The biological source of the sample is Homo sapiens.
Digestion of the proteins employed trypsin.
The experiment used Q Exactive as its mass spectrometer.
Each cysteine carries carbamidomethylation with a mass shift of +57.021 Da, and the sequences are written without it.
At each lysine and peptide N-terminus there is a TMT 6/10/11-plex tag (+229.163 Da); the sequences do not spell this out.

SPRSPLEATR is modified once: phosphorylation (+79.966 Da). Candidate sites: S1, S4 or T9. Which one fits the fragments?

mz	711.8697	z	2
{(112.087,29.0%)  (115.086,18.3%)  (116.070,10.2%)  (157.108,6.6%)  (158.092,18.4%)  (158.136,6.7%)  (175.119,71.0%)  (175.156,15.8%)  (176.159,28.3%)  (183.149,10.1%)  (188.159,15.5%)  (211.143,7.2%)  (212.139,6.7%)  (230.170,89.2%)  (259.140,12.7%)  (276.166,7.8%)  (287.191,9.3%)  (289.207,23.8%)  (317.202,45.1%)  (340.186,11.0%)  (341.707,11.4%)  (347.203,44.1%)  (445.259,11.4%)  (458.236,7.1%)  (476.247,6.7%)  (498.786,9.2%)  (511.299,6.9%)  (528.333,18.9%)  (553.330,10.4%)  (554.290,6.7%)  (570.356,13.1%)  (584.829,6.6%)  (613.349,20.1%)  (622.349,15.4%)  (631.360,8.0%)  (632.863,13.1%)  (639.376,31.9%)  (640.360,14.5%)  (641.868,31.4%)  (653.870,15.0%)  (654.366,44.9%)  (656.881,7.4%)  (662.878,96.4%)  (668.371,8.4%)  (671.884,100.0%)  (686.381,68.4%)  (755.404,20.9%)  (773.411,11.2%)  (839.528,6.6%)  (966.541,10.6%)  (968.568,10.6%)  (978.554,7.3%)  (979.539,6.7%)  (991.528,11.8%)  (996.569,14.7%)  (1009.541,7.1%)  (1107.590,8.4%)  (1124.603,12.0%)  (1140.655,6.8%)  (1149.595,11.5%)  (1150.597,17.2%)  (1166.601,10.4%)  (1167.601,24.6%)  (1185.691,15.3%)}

The residue carrying it is S4: SPRS[+79.9663]PLEATR. Ion evidence (b1 at 317.202 and b3 at 570.356) fits S4, not S1. The evidence from y2 at 276.166, y3 at 347.203 and y6 at 686.381 fits S4 and not T9.

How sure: very strong
Ions assigned: 175.119: y1 | 276.166: y2 | 347.203: y3 | 476.247: y4 | 686.381: y6 | 317.202: b1 | 570.356: b3 | 157.108: y1-H2O | 158.092: y1-NH3 | 259.140: y2-NH3 | 458.236: y4-H2O | 668.371: y6-H2O | 755.404: y7-H3PO4 | 553.330: b3-NH3 | 639.376: b4-H3PO4 | 978.554: b7-H3PO4 | 289.207: a1 | 662.878: precursor-H3PO4^2 | 340.186: PLE internal | 112.087: immonium R-NH3 | 230.170: intact tag